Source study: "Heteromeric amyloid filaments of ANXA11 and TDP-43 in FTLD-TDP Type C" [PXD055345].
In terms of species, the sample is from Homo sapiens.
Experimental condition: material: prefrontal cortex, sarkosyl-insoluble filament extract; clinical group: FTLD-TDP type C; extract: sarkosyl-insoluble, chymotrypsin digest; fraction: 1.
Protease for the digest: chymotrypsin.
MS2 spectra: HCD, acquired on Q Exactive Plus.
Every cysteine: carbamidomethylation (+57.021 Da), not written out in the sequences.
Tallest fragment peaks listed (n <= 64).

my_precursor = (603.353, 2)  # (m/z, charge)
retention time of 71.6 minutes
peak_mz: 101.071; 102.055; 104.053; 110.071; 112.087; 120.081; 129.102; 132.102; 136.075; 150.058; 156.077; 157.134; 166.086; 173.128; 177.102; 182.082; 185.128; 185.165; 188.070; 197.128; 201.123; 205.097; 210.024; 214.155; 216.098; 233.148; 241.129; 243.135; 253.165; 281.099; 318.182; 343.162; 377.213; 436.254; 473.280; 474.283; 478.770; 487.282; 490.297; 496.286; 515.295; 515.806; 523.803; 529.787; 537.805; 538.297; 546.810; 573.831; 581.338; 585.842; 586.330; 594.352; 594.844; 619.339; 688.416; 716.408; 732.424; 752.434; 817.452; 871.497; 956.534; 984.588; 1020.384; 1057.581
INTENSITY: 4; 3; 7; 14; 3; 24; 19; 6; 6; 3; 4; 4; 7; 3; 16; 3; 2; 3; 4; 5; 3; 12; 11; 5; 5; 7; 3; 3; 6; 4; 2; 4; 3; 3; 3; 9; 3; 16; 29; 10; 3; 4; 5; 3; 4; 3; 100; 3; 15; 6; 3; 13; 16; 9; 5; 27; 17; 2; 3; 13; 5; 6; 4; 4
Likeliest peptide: GFIRLETRTL
Match confidence: very strong, 99%
PTMs: none; Chemical formula: C54H92N16O15; Share of listed intensity explained: 47%; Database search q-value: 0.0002; Protein: Non-POU domain-containing octamer-binding protein (NONO, Q15233); Protein positions: 112-121; Order taken from the database: G1-F2
Annotation: 132.10 [y1+], 233.15 [y2+], 490.30 [y4+], 619.34 [y5+], 732.42 [y6+], 205.10 [b2+], 318.18 [b3+], 474.28 [b4+], 716.41 [b6+], 817.45 [b7+], 487.28 [b8++], 537.81 [b9++], 871.50 [y7-NH3+], 436.25 [y7-NH3++], 984.59 [y8-NH3+], 956.53 [b8-NH3+], 478.77 [b8-NH3++], 1057.58 [b9-NH3+], 177.10 [a2+], 688.42 [a6+], 594.35 [parent-H2O++], 594.84 [parent-NH3++], 243.14 [internal LE], 102.06 [imm(E)], 112.09 [imm(R-NH3)], 120.08 [imm(F)]